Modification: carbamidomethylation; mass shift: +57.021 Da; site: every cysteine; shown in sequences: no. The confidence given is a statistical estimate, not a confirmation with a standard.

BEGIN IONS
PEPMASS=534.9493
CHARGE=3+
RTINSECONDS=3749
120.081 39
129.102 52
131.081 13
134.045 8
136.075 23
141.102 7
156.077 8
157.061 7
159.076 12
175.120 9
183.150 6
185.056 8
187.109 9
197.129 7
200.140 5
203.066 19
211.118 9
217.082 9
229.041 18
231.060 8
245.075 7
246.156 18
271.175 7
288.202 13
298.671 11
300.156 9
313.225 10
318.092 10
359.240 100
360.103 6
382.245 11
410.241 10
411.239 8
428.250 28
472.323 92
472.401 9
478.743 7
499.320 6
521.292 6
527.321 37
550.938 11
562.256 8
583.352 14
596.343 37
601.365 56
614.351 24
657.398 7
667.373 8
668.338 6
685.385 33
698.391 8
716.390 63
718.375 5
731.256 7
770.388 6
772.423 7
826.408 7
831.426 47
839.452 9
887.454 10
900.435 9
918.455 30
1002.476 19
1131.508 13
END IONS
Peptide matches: {"KALDVSASDDEIARL": 0.99}
Modifications: none
Chemical formula: C67H115N19O26
Matched intensity: 72%
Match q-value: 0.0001
From protein: Acylamino-acid-releasing enzyme (APEH, P13798)
Residues: 180-194
Species: Homo sapiens
Measured neutral mass: 1601.826 Da
Peak assignments: 359.24 y3 | 472.32 y4 | 716.39 y6 | 601.37 y5 | 831.43 y7 | 596.34 b6-H2O | 527.32 b5 | 685.39 b7 | 918.46 y8 | 428.25 b4 | 614.35 b6 | 203.07 int(SD) | 1002.48 b10 | 583.35 y5-H2O | 131.08 int(SA-CO) | 288.20 y2 | 1131.51 b11 | 159.08 int(SA) | 298.67 b6-H2O++ | 887.45 b9 | 318.09 int(SDD) | 313.23 b3 | 410.24 b4-H2O | 900.44 y8-H2O | 187.11 int(VS) | 217.08 int(DE-CO) | 300.16 int(ALD) | 185.06 int(SD-H2O) | 231.06 int(DD) | 698.39 y6-H2O | 667.37 b7-H2O | 657.40 a7 | 245.08 int(DE) | 772.42 b8 | 271.18 y2-NH3 | 360.10 int(DDE) | 200.14 b2

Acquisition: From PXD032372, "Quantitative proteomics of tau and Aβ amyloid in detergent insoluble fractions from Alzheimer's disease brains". The sample derives from Homo sapiens. Recorded for this sample: material: frontal cortex; clinical group: Alzheimer's disease. Digest: Lys-N. MS/MS on Orbitrap Eclipse, fragmentation by HCD.